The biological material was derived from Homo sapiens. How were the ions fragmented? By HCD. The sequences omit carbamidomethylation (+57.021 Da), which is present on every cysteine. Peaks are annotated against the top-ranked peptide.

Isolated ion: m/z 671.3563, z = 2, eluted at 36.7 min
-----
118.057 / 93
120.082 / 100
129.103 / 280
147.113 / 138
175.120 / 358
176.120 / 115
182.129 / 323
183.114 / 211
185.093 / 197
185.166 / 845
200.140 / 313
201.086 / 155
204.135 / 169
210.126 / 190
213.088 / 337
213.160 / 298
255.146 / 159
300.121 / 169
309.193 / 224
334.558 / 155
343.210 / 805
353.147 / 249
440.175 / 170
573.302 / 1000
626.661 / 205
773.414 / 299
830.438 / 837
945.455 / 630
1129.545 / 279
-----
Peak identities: y1 = 175.12 | y3 = 343.21 | y5 = 573.30 | y7 = 773.41 | y8 = 830.44 | y9 = 945.46 | y11 = 1129.55 | b2 = 213.16 | y2-NH3 = 255.15 | a2 = 185.17 | internal SP = 185.09 | internal EA = 201.09 | internal PD = 213.09 | internal SPD = 300.12
First choice: LVSPDGTVTEAPR
Chance of being right: 0.99
Formula: C57H96N16O21; Theoretical neutral mass: 1340.6936 Da; Precursor mass error: +3.3 ppm; Share of listed intensity explained: 68%; From protein: Adenosylhomocysteinase 3 (AHCYL2, Q96HN2); Protein positions: 105-117; Organism: Homo sapiens